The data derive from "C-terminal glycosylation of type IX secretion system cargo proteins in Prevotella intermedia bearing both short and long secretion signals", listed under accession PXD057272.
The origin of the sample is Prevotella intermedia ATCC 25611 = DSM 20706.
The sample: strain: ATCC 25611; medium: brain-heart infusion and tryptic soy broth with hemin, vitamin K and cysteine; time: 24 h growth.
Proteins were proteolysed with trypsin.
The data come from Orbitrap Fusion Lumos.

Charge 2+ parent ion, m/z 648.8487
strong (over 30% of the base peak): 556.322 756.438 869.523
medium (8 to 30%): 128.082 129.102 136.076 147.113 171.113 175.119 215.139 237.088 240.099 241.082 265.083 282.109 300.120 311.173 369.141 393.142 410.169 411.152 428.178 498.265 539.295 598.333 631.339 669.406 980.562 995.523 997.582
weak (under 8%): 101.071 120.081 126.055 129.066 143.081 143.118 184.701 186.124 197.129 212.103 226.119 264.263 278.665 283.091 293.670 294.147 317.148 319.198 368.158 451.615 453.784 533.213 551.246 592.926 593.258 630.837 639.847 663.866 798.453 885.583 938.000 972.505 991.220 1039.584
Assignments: 175.119 (y1); 556.322 (y5); 278.665 (y5++); 669.406 (y6); 756.438 (y7); 869.523 (y8); 997.582 (y9); 300.120 (b2); 428.178 (b3); 539.295 (y5-NH3); 980.562 (y9-NH3); 282.109 (b2-H2O); 283.091 (b2-NH3); 410.169 (b3-H2O); 411.152 (b3-NH3); 143.081 (a1); 639.847 (parent-H2O++); 197.129 (internal PV); 311.173 (internal PVN); 101.071 (immonium Q)
Match: [Acetyl]-QEQLSIPVNAR, probability 25%; or [Acetyl]-QEQISIPVNAR, probability 5%
The sequence fits with Ile and with Leu.